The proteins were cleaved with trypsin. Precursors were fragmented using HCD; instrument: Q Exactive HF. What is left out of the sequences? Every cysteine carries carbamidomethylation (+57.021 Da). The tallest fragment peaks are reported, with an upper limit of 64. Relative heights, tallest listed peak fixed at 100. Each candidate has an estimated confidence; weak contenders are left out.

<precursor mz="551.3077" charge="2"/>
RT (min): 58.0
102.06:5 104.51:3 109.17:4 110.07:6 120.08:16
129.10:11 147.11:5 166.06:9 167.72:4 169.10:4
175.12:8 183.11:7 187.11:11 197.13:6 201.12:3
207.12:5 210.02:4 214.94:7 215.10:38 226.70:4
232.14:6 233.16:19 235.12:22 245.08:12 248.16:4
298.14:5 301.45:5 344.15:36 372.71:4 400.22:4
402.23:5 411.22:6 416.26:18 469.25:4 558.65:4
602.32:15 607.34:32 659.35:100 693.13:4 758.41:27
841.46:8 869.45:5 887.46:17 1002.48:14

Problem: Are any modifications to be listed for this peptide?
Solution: Nope.

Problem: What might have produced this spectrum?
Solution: FLPHPVYTK [99%]

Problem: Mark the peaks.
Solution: y1 at 147.11, y2 at 248.16, y3 at 411.22, y5 at 607.34, y6 2+ at 372.71, y7 at 841.46, y1-H2O at 129.10, b8-H2O 2+ at 469.25, a2 at 233.16, immonium H at 110.07, immonium F at 120.08
Probably mixed in: VDEVGGEALGR/2 at m/z 551.28, with y1 at 175.12, b2 at 215.10, y2 at 232.14, b3 at 344.15, y4 at 416.26, y6 at 602.32, y7 at 659.35, y8 at 758.41, y9 at 887.46, y10 at 1002.48